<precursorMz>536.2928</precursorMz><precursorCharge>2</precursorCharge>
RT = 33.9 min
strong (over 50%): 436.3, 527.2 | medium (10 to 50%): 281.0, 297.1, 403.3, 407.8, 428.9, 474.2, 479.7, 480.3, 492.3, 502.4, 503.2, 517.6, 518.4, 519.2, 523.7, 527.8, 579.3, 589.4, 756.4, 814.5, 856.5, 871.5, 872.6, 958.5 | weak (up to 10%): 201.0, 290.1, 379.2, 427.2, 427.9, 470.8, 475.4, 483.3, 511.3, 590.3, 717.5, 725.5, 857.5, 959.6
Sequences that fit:
1) ISGPQSVIDR: 99%
Explained intensity: 55%
What each peak is:
  290.1 y2
  403.3 y3
  407.8 y7^2+
  427.2 y8-18^2+
  436.3 y8^2+
  470.8 y9-18^2+
  479.7 y9^2+
  483.3 b5
  502.4 y4
  527.2 precursor-18^2+
  589.4 y5
  590.3 y5 iso1
  717.5 y6
  814.5 y7
  871.5 y8
  872.6 y8 iso1
  958.5 y9
  959.6 y9 iso1

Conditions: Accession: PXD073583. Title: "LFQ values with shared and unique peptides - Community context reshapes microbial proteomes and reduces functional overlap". Experimental condition: medium: YCFA medium. Proteins were subjected to digestion with trypsin. Which fragmentation method? CID. MS2 resolution: low (0.5 m/z tolerance).